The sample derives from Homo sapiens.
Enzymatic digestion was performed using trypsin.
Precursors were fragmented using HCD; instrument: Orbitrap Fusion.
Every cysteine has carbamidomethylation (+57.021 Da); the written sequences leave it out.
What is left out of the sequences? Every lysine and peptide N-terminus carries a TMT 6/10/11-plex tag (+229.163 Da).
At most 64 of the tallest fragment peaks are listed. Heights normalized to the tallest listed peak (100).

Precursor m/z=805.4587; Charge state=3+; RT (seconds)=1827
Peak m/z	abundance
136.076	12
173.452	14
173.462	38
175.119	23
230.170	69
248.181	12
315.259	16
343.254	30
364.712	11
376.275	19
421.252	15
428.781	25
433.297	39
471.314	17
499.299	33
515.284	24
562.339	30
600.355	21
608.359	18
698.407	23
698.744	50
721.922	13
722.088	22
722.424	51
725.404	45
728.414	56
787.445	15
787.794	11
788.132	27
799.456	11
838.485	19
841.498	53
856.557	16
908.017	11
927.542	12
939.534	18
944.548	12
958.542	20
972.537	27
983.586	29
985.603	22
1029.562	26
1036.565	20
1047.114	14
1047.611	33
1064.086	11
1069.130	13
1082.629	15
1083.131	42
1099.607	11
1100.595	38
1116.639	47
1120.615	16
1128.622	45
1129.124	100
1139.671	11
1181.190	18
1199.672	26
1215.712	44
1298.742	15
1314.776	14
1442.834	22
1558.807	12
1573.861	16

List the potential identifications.
LQEQLMGAVVMEKPNIR
Probability: 99%

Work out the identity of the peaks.
175.119,y1+
230.170,tag ion
315.259,a1+
343.254,b1+
428.781,y5++
471.314,b2+
499.299,y4+
600.355,b3+
608.359,y8++
698.407,int(EKPN)
721.922,y11++
728.414,b4+
787.445,y12++
799.456,p-H2O+++
841.498,b5+
856.557,y5+
908.017,y14++
944.548,a6+
958.542,b13++
972.537,b6+
985.603,y6+
1029.562,b7+
1036.565,y16++
1064.086,b15++
1099.607,y7-NH3+
1100.595,b8+
1116.639,y7+
1199.672,b9+
1215.712,y8+
1298.742,b10+
1314.776,y9+
1442.834,y11+
1558.807,b12+
1573.861,y12+

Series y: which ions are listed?
y1, y4, y5, y6, y7, y8, y9, y11, y12, y14 and y16.

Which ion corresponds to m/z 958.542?
m/z: 958.542 | Ion: b13++ | Description: the first 13 residues (LQEQLMGAVVMEK), charge 2+

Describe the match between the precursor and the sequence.
The computed m/z is 805.4603; the error is therefore -2.0 ppm.

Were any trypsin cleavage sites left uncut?
None were missed.